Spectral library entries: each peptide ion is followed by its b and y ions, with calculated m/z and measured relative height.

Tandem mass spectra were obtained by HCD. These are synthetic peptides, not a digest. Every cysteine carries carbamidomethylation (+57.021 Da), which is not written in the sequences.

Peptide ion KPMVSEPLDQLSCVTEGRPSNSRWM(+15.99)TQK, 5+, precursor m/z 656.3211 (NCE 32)
- 1125.561[11] "b10+"
- 1077.015[8] "y18++"
- 1020.473[26] "y17++"
- 997.502[15] "b9+"
- 976.957[10] "y16++"
- 896.942[16] "y15++"
- 882.475[17] "b8+"
- 869.420[6] "y22+++"
- 847.407[36] "y14++"
- 799.374[18] "y20+++"
- 796.884[8] "y13++"
- 769.391[13] "b7+"
- 761.032[5] "y19+++"
- 732.362[10] "y12++"
- 718.346[26] "y18+++"
- 680.651[88] "y17+++"
- 672.339[100] "b6+"
- 651.640[22] "y16+++"
- 619.826[4] "b11++"
- 598.297[18] "y15+++"
- 565.274[15] "y14+++"
- 563.284[6] "b10++"
- 543.296[9] "b5+"
- 499.255[9] "b9++"
- 456.264[17] "b4+"
- 441.741[4] "b8++"
- 385.199[14] "b7++"
- 336.673[2] "b6++"
- 226.155[8] "b2+"
- 147.113[16] "y1+"

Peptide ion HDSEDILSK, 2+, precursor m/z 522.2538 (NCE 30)
- 906.441[72] "y8+"
- 897.395[15] "b8+"
- 810.363[42] "b7+"
- 791.415[55] "y7+"
- 704.383[9] "y6+"
- 697.279[84] "b6+"
- 584.195[54] "b5+"
- 460.313[36] "y4+"
- 449.201[9] "b8++"
- 405.685[5] "b7++"
- 347.229[29] "y3+"
- 253.093[80] "b2+"
- 234.145[100] "y2+"
- 147.113[63] "y1+"

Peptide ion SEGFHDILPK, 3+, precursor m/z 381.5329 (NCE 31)
- 786.342[3] "b7+"
- 722.420[9] "y6+"
- 673.258[5] "b6+"
- 585.361[11] "y5+"
- 528.280[1] "y9++"
- 470.334[4] "y4+"
- 463.758[11] "y8++"
- 435.248[3] "y7++"
- 361.713[27] "y6++"
- 357.250[9] "y3+"
- 337.132[1] "b6++"
- 274.103[1] "b3+"
- 244.166[100] "y2+"
- 217.082[16] "b2+"
- 147.113[24] "y1+"

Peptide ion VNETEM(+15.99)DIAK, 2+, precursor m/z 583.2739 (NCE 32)
- 1066.472[40] "y9+"
- 952.429[92] "y8+"
- 823.387[99] "y7+"
- 722.339[64] "y6+"
- 593.296[32] "y5+"
- 533.740[6] "y9++"
- 476.718[5] "y8++"
- 446.261[18] "y4+"
- 412.197[4] "y7++"
- 343.161[17] "b3+"
- 331.234[19] "y3+"
- 218.150[35] "y2+"
- 214.119[100] "b2+"
- 147.113[25] "y1+"